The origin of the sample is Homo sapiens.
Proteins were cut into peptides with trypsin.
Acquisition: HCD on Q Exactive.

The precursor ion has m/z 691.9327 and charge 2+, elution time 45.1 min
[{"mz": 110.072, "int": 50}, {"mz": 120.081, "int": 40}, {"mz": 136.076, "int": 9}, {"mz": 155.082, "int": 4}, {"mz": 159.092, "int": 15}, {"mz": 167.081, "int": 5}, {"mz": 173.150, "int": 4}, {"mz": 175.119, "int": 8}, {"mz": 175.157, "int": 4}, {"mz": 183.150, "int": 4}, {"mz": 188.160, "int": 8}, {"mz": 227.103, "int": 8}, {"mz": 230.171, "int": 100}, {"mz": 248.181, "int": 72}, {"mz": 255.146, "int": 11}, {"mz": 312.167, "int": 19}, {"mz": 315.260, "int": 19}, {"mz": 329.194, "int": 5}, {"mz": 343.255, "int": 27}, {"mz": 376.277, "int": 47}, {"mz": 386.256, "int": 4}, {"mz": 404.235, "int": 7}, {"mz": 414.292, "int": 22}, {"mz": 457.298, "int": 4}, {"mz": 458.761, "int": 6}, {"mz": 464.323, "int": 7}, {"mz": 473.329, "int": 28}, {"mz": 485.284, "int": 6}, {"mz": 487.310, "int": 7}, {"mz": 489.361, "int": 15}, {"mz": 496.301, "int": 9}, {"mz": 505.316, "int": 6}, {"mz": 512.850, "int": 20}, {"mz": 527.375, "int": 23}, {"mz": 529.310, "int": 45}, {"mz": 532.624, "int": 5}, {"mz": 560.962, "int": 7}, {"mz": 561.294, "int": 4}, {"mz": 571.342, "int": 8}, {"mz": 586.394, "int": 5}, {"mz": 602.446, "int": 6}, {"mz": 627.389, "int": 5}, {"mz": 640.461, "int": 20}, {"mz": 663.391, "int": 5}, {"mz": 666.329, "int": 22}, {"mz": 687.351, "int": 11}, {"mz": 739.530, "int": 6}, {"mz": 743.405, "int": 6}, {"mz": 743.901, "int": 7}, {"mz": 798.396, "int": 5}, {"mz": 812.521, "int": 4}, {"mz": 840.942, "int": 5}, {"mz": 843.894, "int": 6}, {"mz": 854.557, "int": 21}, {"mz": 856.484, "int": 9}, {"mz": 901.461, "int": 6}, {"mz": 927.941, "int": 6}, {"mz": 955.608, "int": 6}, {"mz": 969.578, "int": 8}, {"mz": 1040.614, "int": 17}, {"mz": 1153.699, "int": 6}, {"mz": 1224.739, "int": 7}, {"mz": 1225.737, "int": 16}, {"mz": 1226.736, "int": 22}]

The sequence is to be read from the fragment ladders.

The precursor at m/z 691.9327, charge 2+, has a neutral mass of 1381.851 Da.

y series, C-terminal residue first, counted from water plus a proton (19.018):
y1 175.119: +156.101 = R
y3 329.194: +154.075 = tentatively G + P, order unknown
y5 529.310: +200.116 = tentatively L/I + S, or T + V, order unknown
y7 743.405: +214.095 = tentatively D + V, order unknown
y8 856.484: +113.079 = L/I
y9 969.578: +113.094 = L/I
y10 1040.614: +71.036 = A
Last y ion to MH+: 342.24 = L/I with the terminal +229.16

b ions, from the N-terminus, starting at a proton (1.007):
b1 343.255: +342.248 = L/I with the terminal +229.16
b2 414.292: +71.037 = A
b3 527.375: +113.083 = L/I
b4 640.461: +113.086 = L/I
b5 739.530: +99.069 = V
b6 854.557: +115.027 = D
b7 955.608: +101.051 = T

Between the cleavages of b 955.608 and y 329.194, by the precursor mass: 99.06 = V

The steps fix [TMT6plex]-LALLVDTV<154.075>R, where a mass stands for residues that they leave open. Any L could be I.

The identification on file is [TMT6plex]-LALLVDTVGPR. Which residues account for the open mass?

154.075: GP, 154.074 by calculation
The peptide's calculated mass is 1381.850 Da.

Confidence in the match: firm
Fragment matches: 175.12 -> y1 | 230.17 -> whole tag | 255.15 -> y2-17 | 312.17 -> y3-17 | 315.26 -> a1 | 329.19 -> y3 | 343.26 -> b1 | 414.29 -> b2 | 527.38 -> b3 | 529.31 -> y5 | 640.46 -> b4 | 739.53 -> b5 | 743.41 -> y7 | 854.56 -> b6 | 856.48 -> y8 | 955.61 -> b7 | 969.58 -> y9 | 1040.61 -> y10